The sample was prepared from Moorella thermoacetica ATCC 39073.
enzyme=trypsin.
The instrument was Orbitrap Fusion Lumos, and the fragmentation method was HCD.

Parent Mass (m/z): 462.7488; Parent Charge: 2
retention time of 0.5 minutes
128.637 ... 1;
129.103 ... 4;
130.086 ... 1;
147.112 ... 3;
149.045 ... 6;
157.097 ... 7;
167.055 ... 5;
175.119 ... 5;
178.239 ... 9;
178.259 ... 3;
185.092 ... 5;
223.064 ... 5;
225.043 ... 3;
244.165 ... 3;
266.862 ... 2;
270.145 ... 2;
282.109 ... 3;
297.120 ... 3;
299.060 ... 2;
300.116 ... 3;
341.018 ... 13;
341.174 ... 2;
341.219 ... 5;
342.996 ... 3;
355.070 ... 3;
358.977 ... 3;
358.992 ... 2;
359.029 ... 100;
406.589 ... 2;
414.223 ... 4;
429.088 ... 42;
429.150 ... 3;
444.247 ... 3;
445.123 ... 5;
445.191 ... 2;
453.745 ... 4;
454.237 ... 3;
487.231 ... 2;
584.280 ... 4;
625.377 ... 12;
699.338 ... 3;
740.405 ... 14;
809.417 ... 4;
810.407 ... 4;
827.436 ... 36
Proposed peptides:
#1 PSDQRPPK [99%]
PTMs: none; Molecular formula: C39H65N13O13; Monoisotopic mass: 923.4825 Da; Share of listed intensity explained: 34%; Bonds covered: 6 of 7; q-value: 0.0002; Order not shown by the fragments: Q4-R5
Explained peaks: 147.112 [y1], 244.165 [y2], 341.219 [y3], 625.377 [y5], 740.405 [y6], 827.436 [y7], 414.223 [y7²⁺], 185.092 [b2], 300.116 [b3], 584.280 [b5], 129.103 [y1-H2O], 130.086 [y1-NH3], 809.417 [y7-H2O], 810.407 [y7-NH3], 282.109 [b3-H2O], 157.097 [a2], 453.745 [parent-H2O²⁺], 454.237 [parent-NH3²⁺]